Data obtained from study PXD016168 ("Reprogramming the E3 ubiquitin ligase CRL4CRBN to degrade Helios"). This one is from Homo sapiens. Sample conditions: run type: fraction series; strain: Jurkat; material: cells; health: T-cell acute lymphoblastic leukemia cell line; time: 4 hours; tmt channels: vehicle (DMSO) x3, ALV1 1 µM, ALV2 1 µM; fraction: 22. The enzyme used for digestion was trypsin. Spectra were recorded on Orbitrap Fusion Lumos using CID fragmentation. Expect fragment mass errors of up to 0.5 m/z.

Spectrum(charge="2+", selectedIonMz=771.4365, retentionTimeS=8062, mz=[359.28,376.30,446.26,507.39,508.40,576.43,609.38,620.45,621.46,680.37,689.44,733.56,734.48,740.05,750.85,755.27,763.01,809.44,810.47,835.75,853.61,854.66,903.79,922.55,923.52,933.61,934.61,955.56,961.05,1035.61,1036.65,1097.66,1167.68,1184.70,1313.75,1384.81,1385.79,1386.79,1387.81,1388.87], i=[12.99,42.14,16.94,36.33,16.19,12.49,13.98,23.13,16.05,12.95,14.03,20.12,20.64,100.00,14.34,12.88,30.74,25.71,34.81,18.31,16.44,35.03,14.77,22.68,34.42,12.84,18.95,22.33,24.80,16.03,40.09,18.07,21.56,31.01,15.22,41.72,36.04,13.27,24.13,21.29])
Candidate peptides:
* [+229.1629]-ESYAELIMK[+229.1629]	0.99
Modified residues: a TMT 6/10/11-plex tag on the N-terminus and a TMT 6/10/11-plex tag on K9
Formula: C64[13C]8H118N12[15N]2O20S
Theoretical neutral mass: 1540.8577 Da
Share of listed intensity explained: 28%
Bonds covered: 8 of 8
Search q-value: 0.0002
From protein: Ectopic P granules protein 5 homolog (EPG5, Q9HCE0)
Residues: 2181-2189
Taxon: Homo sapiens
Precursor neutral mass: 1540.858 Da
Annotation: 359.28 [b1], 376.30 [y1], 446.26 [b2], 507.39 [y2], 508.40 [y2 13C], 609.38 [b3], 620.45 [y3], 680.37 [b4], 733.56 [y4], 809.44 [b5], 922.55 [b6], 933.61 [y6], 1035.61 [b7]